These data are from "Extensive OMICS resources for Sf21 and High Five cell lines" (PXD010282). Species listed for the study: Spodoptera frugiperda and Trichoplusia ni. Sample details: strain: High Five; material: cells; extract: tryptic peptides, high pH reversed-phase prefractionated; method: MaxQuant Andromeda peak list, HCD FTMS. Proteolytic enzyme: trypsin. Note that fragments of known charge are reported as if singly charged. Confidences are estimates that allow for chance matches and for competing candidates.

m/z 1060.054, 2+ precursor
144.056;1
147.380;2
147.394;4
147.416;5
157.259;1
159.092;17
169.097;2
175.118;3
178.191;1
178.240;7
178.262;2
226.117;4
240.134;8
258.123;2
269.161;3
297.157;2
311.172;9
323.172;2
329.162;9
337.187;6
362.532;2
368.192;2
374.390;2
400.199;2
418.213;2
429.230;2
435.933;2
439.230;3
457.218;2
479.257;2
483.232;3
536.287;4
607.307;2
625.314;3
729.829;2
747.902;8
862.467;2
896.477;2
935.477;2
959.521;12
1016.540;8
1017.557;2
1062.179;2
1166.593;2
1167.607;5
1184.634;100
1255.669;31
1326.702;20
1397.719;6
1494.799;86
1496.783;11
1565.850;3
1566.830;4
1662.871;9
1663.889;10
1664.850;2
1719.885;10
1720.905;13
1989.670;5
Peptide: AAWAGPAPAAAPAGPPGPHWLR (high, 99%)
Mods: none; Explained intensity: 79%; Bonds covered: 13 of 21; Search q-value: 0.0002; Protein match: Ribosome-binding protein 1-like isoform X1 (LOC113504836, A0A7E5WSG9); Residues: 748-769; Protein's organism: Trichoplusia ni; Precursor neutral mass: 2118.093 Da; Residues the ladder does not order: A1-W3, P12-A13, P16-L21
Explained peaks: 1184.634 = y11, 1494.799 = y15, 1255.669 = y12, 1326.702 = y13, 159.092 = immonium W, 959.521 = y8, 1719.885 = y18, 329.162 = b3, 311.172 = internal APAA, 1662.871 = y17, 1016.540 = y9, 747.902 = y15(2+), 240.134 = internal APA, 1397.719 = y14, 337.187 = internal PAPA, 1167.607 = y11-NH3, 226.117 = internal AGP, 175.118 = y1, 625.314 = b7, 1565.850 = y16, 935.477 = b11, 457.218 = b5, 400.199 = b4, 297.157 = internal AGPA, 607.307 = b7-H2O, 323.172 = internal GPAP, 862.467 = y7, 169.097 = internal PA, 258.123 = internal AW